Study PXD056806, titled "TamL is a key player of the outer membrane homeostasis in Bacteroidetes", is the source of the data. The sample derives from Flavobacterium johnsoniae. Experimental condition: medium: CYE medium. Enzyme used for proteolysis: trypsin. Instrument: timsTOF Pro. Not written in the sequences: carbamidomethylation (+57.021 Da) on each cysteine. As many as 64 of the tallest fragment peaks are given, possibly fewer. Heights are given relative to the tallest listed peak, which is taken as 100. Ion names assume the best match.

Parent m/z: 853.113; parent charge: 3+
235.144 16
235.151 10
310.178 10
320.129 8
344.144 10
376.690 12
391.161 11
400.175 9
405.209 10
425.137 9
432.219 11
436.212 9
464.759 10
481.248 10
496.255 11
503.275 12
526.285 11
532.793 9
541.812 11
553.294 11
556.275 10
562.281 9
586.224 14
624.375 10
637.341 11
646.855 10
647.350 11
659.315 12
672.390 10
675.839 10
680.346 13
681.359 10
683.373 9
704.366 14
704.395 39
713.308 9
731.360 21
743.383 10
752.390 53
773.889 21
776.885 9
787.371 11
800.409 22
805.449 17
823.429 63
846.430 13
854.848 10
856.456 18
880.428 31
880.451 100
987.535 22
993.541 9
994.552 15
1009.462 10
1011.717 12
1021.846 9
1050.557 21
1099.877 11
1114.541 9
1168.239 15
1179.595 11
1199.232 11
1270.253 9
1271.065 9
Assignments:
  310.178 y(2)
  553.294 y(5)
  681.359 y(6)
  752.390 y(7)
  823.429 y(8)
  880.451 y(9)
  993.541 y(10)
  1050.557 y(11)
  1179.595 y(12)
  776.885 y(16)^2
  704.395 b(6)
  805.449 b(7)
  432.219 y(9)-17^2
  675.839 y(14)-17^2
  987.535 b(9)-18
  235.144 a(2)
Match: YVLSQITTVGQTSEGLGAAQATAYK
P(correct): 99%
Mods: none
Elemental formula: C112H181N29O39
Intensity explained: 42%
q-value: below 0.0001
Protein's organism: Flavobacterium johnsoniae
Measured neutral mass: 2556.317 Da
Residues whose order the peaks leave open: Y1-I6, T8-V9, G10-S13, A21-A23, Y24-K25